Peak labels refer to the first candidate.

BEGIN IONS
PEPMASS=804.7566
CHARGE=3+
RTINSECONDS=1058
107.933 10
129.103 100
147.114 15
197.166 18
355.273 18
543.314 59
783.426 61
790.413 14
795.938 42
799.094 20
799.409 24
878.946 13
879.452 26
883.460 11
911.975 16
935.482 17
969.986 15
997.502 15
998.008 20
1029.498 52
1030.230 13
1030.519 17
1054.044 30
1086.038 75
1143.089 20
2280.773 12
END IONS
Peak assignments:
129.103,y1-H2O
147.114,y1
355.273,b3
543.314,y5
783.426,p-CH4SO³⁺
878.946,y17²⁺
879.452,y17²⁺ M+1
935.482,b18²⁺
997.502,y20-CH4SO²⁺
998.008,y20-CH4SO²⁺ M+1
1029.498,y20²⁺
1054.044,y21-CH4SO²⁺
1086.038,y21²⁺
Shortlist:
1. KIIGDESPM[Oxidation]TARPADSLAPGLEK [0.60]
Precursor neutral mass: 2411.248 Da

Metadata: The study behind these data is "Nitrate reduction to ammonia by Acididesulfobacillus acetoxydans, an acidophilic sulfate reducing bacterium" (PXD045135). Material from Acididesulfobacillus acetoxydans was analysed. Conditions of this sample: strain: DSM 29876; material: cells; medium: anoxic basal medium with glycerol and yeast extract; time: mid-exponential phase; treatment: nitrate as electron acceptor (20 mM nitrate). Proteolysis: trypsin. The measurements used Orbitrap Exploris 480 as the mass spectrometer and HCD for fragmentation.